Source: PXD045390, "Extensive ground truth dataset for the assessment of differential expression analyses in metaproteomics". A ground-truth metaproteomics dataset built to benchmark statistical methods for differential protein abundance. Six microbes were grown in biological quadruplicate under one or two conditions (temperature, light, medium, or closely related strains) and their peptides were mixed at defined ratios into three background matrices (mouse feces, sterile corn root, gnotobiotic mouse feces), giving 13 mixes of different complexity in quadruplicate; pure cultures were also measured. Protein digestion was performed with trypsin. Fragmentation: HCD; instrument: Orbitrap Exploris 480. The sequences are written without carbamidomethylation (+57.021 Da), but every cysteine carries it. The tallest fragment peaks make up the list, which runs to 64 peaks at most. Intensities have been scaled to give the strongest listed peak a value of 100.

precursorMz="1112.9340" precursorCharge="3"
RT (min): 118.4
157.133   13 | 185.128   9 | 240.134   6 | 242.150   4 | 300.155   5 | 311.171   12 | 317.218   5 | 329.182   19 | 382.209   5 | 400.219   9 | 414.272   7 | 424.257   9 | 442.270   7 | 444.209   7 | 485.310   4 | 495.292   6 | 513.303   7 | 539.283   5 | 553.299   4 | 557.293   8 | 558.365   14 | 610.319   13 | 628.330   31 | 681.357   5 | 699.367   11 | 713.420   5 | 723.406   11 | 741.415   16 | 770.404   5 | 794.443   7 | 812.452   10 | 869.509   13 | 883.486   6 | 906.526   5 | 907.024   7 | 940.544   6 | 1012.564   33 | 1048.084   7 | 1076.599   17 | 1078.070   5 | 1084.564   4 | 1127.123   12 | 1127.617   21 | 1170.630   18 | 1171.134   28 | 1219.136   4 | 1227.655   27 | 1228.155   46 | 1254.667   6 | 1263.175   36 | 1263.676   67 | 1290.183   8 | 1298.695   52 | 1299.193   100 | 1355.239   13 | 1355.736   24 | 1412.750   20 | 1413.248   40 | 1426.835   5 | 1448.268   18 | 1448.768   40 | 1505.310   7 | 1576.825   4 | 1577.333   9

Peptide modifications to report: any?
None to report.

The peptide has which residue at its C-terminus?
K, lysine.

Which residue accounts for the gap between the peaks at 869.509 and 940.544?
The step is 71.035; alanine (A) has residue mass 71.037 and matches it.

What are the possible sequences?
1) AIGSLADIAANSTGAPDQTRPYLLAPVDLQAVK 99%

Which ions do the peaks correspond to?
157.133 -> a2; 185.128 -> b2; 242.150 -> b3; 300.155 -> int. LAD; 311.171 -> b4-H2O; 317.218 -> y3; 329.182 -> b4; 414.272 -> a5; 424.257 -> b5-H2O; 442.270 -> b5; 485.310 -> a6; 495.292 -> b6-H2O; 513.303 -> b6; 553.299 -> int. PVDLQ; 558.365 -> y5; 610.319 -> b7-H2O; 628.330 -> b7; 713.420 -> a8; 723.406 -> b8-H2O; 741.415 -> b8; 794.443 -> b9-H2O; 812.452 -> b9; 869.509 -> y8; 883.486 -> b10; 906.526 -> y16^2+; 907.024 -> y16^2+ isotope; 940.544 -> y9; 1012.564 -> y18^2+; 1048.084 -> y19^2+; 1076.599 -> y20^2+; 1084.564 -> b12; 1127.123 -> y21^2+; 1127.617 -> y21^2+ isotope; 1170.630 -> y22^2+; 1171.134 -> y22^2+ isotope; 1219.136 -> y23-NH3^2+; 1227.655 -> y23^2+; 1228.155 -> y23^2+ isotope; 1254.667 -> y24-NH3^2+; 1263.175 -> y24^2+; 1263.676 -> y24^2+ isotope; 1290.183 -> y25-NH3^2+; 1298.695 -> y25^2+; 1299.193 -> y25^2+ isotope; 1355.239 -> y26^2+; 1355.736 -> y26^2+ isotope; 1412.750 -> y27^2+; 1413.248 -> y27^2+ isotope; 1426.835 -> y13; 1448.268 -> y28^2+; 1448.768 -> y28^2+ isotope; 1576.825 -> y31^2+; 1577.333 -> y31^2+ isotope

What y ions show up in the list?
y3, y5, y8, y9, y13, y16, y18, y19, y20, y21, y22, y23, y24, y25, y26, y27, y28 and y31.